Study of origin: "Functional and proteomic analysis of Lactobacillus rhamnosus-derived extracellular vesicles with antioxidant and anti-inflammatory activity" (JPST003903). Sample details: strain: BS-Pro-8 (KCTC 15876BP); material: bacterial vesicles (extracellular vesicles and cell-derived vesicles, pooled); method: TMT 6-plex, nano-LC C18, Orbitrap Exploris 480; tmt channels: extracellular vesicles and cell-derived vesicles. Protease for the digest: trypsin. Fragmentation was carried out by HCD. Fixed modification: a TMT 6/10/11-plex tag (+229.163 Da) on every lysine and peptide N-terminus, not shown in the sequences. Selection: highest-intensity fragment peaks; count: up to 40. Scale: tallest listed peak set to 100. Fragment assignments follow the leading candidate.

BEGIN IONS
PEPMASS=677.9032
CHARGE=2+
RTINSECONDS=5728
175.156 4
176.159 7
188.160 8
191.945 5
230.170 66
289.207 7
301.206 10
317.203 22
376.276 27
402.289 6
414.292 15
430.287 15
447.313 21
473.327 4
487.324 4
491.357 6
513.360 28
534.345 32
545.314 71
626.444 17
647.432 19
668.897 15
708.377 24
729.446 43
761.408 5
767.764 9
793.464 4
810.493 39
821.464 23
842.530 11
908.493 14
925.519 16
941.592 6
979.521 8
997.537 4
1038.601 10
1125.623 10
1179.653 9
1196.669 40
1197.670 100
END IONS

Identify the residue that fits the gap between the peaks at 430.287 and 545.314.
The peaks are 115.027 apart, matching aspartate (D) with residue mass 115.027.

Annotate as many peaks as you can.
376.276	y1+ +K
447.313	y2+ +A
534.345	y3+ +S
647.432	y4+ +L
810.493	y5+ +Y
925.519	y6+ +D
1038.601	y7+ +L
317.203	b1+ +S
430.287	b2+ +L
545.314	b3+ +D
708.377	b4+ +Y
821.464	b5+ +L
908.493	b6+ +S
793.464	y5-NH3+
289.207	a1+
402.289	a2+
668.897	parent-H2O++
230.170	intact tag

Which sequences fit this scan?
* SLDYLSAK (99%)

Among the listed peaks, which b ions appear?
b1, b2, b3, b4, b5 and b6.

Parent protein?
Acetate kinase (ackA, A0A508YKU1), residues 345 to 352.

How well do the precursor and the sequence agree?
Error +0.7 ppm vs. calculated m/z 677.9028.

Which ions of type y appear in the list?
y1, y2, y3, y4, y5, y6 and y7.